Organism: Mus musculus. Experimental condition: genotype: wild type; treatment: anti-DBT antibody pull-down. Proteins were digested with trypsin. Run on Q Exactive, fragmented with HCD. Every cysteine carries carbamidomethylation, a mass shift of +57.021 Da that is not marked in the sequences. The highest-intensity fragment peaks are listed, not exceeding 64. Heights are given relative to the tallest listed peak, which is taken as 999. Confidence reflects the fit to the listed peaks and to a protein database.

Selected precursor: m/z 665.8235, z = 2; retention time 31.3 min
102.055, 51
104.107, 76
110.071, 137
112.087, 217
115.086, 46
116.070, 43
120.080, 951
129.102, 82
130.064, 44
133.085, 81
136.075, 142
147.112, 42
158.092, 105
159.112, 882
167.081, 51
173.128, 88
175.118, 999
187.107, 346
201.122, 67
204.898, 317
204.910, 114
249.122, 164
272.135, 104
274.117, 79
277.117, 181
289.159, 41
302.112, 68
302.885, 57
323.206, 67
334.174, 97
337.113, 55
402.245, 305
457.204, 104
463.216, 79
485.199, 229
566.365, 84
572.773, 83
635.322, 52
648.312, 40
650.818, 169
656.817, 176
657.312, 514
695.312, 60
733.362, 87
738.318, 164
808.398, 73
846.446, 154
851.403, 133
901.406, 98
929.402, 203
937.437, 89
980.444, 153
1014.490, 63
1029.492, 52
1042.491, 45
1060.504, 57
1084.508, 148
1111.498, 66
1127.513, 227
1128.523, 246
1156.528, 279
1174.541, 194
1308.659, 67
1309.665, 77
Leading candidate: SVFEIAMELNR + a sodium ion in place of a proton (+21.982 Da) (site open)
Probability correct: 90%
Annotated peaks: Imm-E (102.055) | Imm-R-NH3 (112.087) | Imm-F (120.080) | y1-NH3 (158.092) | a2 (159.112) | y1 (175.118) | b2 (187.107) | y2-NH3 (272.135) | y2 (289.159) | b3 (334.174) | y3 (402.245) | a4 (457.204) | b4 (485.199) | y9++ (572.773) | precursor-H2O++ (656.817) | precursor-NH3++ (657.312) | y6 (733.362) | y7 (846.446) | a8 (901.406) | b8 (929.402) | y8-NH3 (980.444) | a9 (1014.490) | b9 (1042.491) | y9-NH3 (1127.513) | y9-NH3 isotope (1128.523) | b10 (1156.528)